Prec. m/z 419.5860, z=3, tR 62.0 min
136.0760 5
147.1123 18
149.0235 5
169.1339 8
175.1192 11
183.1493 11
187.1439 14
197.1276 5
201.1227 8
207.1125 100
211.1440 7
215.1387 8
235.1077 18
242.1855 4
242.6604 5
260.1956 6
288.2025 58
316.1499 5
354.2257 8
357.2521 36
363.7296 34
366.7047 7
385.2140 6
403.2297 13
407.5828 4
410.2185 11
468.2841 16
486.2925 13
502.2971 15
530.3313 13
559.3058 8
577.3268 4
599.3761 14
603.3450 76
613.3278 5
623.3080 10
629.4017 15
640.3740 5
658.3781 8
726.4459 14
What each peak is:
147.1123	y1
260.1956	y2
357.2521	y3
486.2925	y4
599.3761	y5
242.1855	b2
658.3781	b6
468.2841	y4-H2O
640.3740	b6-H2O
Top candidate: LKDISTLEPLK, probability 50%; or IKDLSTIEPLK, probability 50%
Measured neutral mass: 1255.736 Da

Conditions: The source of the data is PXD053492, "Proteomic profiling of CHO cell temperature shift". Sample: Cricetulus griseus. Recorded for this sample: strain: CHO-K1 (monoclonal antibody producing); material: cells; medium: SFM-II; treatment: 37 °C (no shift). Proteolysis: trypsin. Spectra from Orbitrap Eclipse, fragmentation method HCD.